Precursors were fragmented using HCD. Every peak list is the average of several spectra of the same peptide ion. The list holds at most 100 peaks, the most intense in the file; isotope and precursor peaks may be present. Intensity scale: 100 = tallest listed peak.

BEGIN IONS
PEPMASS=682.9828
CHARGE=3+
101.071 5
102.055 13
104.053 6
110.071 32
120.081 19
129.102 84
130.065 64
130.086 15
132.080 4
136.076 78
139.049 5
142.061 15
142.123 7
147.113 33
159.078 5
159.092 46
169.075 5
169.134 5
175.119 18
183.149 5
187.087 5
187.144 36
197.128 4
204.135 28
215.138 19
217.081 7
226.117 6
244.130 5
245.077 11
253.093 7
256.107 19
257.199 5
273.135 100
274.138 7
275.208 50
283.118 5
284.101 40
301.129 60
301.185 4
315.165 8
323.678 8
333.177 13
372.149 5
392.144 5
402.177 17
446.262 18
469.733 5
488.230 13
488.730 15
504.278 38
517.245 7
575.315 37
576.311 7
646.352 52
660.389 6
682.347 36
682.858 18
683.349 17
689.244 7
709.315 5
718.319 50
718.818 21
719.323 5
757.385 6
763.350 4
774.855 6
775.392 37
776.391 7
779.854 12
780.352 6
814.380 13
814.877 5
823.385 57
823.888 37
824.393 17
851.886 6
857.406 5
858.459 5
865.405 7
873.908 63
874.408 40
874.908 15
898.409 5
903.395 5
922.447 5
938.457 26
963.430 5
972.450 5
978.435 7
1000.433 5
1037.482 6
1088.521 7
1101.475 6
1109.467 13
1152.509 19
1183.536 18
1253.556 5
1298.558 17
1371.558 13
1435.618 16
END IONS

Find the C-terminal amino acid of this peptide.
Lysine, written K.

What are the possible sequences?
NWTPLHDNMYEAAGGDKK, 99%

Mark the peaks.
y1 147.113; y2 275.208; y5 504.278; y6 575.315; y7 646.352; y7++ 323.678; y8 775.392; y9 938.457; y9++ 469.733; y11 1183.536; y12 1298.558; y13 1435.618; y13++ 718.319; y14++ 774.855; y15++ 823.385; y16++ 873.908; b2 301.129; b3 402.177; b8 978.435; y1-H2O 129.102; y1-NH3 130.086; y2-H2O 257.199; y5-NH3++ 244.130; y7-NH3++ 315.165; y8-H2O 757.385; y13-H2O++ 709.315; y15-H2O++ 814.380; y16-NH3++ 865.405; b2-H2O 283.118; b2-NH3 284.101; a2 273.135; HD internal 253.093; imm. E 102.055; imm. M 104.053; imm. H 110.071; imm. Y 136.076; imm. W 159.092; a2 isotope 274.138; y6 isotope 576.311; y13++ isotope 718.818; y13++ 2nd isotope 719.323; y8 isotope 776.391; y15-H2O++ isotope 814.877; y15++ isotope 823.888; y15++ 2nd isotope 824.393; y16++ isotope 874.408; y16++ 2nd isotope 874.908